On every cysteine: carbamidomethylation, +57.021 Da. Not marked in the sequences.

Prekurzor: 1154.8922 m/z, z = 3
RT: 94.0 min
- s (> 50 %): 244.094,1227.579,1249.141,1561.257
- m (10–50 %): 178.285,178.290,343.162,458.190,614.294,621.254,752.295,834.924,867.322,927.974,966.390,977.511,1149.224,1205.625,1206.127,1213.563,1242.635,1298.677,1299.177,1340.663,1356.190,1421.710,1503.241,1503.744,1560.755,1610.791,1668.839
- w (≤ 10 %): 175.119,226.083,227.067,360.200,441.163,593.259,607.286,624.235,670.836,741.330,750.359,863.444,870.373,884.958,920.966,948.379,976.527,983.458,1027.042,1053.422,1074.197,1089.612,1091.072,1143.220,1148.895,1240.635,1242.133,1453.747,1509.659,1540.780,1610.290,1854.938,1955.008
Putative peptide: unknown
Precursor neutral mass: 3461.655 Da

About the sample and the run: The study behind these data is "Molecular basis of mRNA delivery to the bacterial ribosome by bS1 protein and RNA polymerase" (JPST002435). Taxonomy: Escherichia coli. Conditions of this sample: fraction: peptide SEC fraction 5. Digestion of the proteins employed trypsin. Tandem mass spectra were obtained on Orbitrap Fusion Lumos by means of HCD fragmentation.